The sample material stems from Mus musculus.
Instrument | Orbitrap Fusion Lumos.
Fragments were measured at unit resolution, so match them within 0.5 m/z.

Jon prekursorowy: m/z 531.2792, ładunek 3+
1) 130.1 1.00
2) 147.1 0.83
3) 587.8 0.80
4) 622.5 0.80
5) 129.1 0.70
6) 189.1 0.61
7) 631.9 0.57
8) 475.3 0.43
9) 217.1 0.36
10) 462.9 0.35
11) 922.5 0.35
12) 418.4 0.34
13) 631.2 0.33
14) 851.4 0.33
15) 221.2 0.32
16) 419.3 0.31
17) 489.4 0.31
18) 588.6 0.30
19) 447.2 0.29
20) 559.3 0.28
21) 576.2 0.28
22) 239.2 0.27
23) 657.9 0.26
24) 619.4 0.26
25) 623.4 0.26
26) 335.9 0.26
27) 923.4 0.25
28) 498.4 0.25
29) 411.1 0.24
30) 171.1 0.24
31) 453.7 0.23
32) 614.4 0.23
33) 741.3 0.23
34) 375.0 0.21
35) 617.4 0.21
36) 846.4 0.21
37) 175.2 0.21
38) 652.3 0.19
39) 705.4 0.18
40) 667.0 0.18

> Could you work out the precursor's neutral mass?
Computed: 1590.816 Da. Method: (m/z − 1.00728) × 3.

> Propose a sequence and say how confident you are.
[-17.0265]-QLIHTFQAHDSAIK (99%)

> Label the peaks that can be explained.
129.1 is y1-H2O, 147.1 is y1, 335.9 is y6 2+, 418.4 is y4, 447.2 is a4, 475.3 is b4, 559.3 is y10 2+ or b5-NH3, 576.2 is b5, 587.8 is b10 2+, 622.5 is b11-H2O 2+, 631.2 is b11 2+, 652.3 is y6-H2O, 657.9 is b12-H2O 2+, 667.0 is b12 2+, 705.4 is b6-H2O, 741.3 is y7, 851.4 is b7, 922.5 is b8, 923.4 is b8 M+1

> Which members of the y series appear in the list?
y1, y4, y6 and y7.